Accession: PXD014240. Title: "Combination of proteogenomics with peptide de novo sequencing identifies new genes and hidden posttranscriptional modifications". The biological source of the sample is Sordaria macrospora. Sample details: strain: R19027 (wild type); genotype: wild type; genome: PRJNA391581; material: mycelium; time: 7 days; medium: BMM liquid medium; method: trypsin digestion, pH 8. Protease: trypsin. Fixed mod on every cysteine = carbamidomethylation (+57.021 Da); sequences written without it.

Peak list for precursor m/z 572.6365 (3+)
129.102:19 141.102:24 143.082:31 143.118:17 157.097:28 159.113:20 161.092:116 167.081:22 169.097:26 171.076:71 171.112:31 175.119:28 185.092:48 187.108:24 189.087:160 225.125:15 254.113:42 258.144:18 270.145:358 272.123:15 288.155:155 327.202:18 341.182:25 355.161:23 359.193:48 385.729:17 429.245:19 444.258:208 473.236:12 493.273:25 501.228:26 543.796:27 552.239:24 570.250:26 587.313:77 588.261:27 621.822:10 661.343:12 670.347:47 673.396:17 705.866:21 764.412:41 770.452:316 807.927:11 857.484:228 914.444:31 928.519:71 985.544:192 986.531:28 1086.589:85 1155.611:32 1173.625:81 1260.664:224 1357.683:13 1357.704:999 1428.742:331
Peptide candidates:
1) TSVAPSSTGASPTKPATR (high)
Modified residues: none
Calculated monoisotopic mass: 1714.8850 Da
Mass error: +1.6 ppm
Backbone bonds with an ion: 14 of 17
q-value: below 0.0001
Measured neutral mass: 1714.888 Da
Peaks accounted for:
175.119 y_1
444.258 y_4
673.396 y_6
770.452 y_7
385.729 y_7++
857.484 y_8
429.245 y_8++
928.519 y_9
985.544 y_10
493.273 y_10++
1086.589 y_11
543.796 y_11++
1173.625 y_12
587.313 y_12++
1260.664 y_13
1357.704 y_14
1428.742 y_15
764.412 y_16++
807.927 y_17++
189.087 b_2
288.155 b_3
359.193 b_4
1155.611 y_12-H2O
621.822 y_13-H2O++
670.347 y_14-H2O++
705.866 y_15-H2O++
171.076 b_2-H2O
270.145 b_3-H2O
341.182 b_4-H2O
161.092 a_2
141.102 internal AP-CO
143.118 internal VA-CO
157.097 internal PS-CO
159.113 internal SV-CO
167.081 internal PS-H2O
169.097 internal AP
171.112 internal VA
185.092 internal PS
187.108 internal SV
254.113 internal PSS-H2O
258.144 internal SVA
272.123 internal PSS
327.202 internal PTK
501.228 internal PSSTGA